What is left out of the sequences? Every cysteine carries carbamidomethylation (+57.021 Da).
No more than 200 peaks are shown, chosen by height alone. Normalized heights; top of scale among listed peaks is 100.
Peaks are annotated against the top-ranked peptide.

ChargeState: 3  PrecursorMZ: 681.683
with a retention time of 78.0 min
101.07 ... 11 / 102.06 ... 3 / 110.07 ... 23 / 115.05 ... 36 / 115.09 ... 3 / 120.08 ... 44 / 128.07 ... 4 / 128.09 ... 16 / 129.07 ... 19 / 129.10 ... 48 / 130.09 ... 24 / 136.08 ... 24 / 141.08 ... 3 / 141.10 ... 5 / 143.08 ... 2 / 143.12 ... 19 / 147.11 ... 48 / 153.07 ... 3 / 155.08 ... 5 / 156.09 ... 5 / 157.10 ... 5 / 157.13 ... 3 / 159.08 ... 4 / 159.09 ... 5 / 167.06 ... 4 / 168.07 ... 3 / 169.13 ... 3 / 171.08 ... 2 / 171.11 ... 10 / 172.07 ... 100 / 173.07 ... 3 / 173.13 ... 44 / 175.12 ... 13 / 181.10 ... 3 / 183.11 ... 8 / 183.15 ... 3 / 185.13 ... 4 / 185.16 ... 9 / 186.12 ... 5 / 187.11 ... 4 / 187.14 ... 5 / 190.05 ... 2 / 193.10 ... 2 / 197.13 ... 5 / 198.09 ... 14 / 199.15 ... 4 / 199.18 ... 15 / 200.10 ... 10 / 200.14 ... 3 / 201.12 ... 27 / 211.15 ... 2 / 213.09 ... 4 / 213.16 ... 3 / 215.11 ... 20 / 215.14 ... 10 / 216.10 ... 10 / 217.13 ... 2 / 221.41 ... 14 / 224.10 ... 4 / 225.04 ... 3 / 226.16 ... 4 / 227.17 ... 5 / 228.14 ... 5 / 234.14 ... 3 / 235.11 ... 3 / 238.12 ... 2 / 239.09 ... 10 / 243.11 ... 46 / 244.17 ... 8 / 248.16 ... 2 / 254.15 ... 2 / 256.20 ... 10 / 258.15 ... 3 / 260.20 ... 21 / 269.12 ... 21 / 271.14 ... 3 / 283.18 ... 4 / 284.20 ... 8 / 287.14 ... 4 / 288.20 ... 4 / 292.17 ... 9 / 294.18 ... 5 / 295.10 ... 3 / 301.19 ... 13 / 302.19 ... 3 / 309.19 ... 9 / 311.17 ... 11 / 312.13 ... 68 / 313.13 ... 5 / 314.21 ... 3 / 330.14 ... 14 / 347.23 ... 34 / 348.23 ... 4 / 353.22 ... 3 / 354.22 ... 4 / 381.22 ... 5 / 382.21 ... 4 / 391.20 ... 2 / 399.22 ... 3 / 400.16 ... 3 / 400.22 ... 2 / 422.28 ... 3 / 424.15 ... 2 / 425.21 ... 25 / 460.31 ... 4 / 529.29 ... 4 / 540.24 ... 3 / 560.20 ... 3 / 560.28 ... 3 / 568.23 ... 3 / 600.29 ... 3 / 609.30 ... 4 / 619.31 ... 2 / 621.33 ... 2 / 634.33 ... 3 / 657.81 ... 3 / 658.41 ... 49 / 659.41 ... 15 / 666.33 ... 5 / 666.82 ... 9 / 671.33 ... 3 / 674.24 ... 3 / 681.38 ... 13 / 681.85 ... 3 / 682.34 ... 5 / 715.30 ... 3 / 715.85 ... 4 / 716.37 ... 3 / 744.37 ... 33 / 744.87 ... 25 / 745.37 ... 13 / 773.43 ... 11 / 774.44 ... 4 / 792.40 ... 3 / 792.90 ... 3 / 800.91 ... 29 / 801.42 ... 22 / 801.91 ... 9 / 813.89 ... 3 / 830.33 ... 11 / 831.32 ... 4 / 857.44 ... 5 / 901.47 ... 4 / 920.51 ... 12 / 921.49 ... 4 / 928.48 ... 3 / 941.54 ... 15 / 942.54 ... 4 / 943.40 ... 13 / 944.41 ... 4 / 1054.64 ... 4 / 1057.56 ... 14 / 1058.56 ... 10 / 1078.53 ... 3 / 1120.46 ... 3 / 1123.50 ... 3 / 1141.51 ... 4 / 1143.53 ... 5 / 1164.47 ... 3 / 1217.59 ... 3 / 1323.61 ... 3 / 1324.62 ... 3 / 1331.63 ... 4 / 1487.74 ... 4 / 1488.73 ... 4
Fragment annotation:
147.11	y1 +K
260.20	y2 +L
347.23	y3 +S
460.31	y4 +I
658.41	y6 +PT
773.43	y7 +D
920.51	y8 +F
1057.56	y9 +H
529.29	y9++
1217.59	y10 +C
609.30	y10++
1331.63	y11 +N
666.33	y11++
715.85	y12++ +V
1487.74	y13 +G
744.37	y13++
800.91	y14++ +I
857.44	y15++ +I
115.05	b1 +(carb)-A
172.07	b2 +G
243.11	b3 +A
330.14	b4 +S
129.10	y1-H2O
130.09	y1-NH3
600.29	y10-H2O++
657.81	y11-NH3++
792.40	y14-NH3++
312.13	b4-H2O
425.21	b5-H2O
215.11	a3
101.07	int GA-CO
129.07	int GA
143.12	int IG-CO
157.10	int GV
159.08	int AS
171.11	int IG
173.13	int SI-CO
183.11	int SI-H2O
187.14	int TI-CO
197.13	int TI-H2O
198.09	int GAS-H2O
199.18	int II-CO
201.12	int SI
213.09	int DP
215.14	int TI
216.10	int GAS
227.17	int II
271.14	int GVN
284.20	int IIG
314.21	int SII
399.22	int PTIS
400.16	int HFD
560.20	int CHFD
110.07	imm. H
120.08	imm. F
173.07	b2 isotope
313.13	b4-H2O isotope
348.23	y3 isotope
659.41	y6 isotope
744.87	y13++ isotope
745.37	y13++ 2nd isotope
774.44	y7 isotope
792.90	y14-NH3++ isotope
801.42	y14++ isotope
801.91	y14++ 2nd isotope
1058.56	y9 isotope
Ranked matches: {"(carb)-AGASIIGVNCHFDPTISLK": 0.99}
Modified residues: carbamylation on the N-terminus; Formula: C89H143N25O28S; Intensity explained: 69%; Taxon: Homo sapiens; Residues whose order the peaks leave open: P14-T15

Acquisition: The origin of the sample is Homo sapiens. Recorded for this sample: material: liver tissue; method: LC-MS/MS, Q Exactive HF. Proteins were cut into peptides with trypsin. Fragmentation technique: HCD.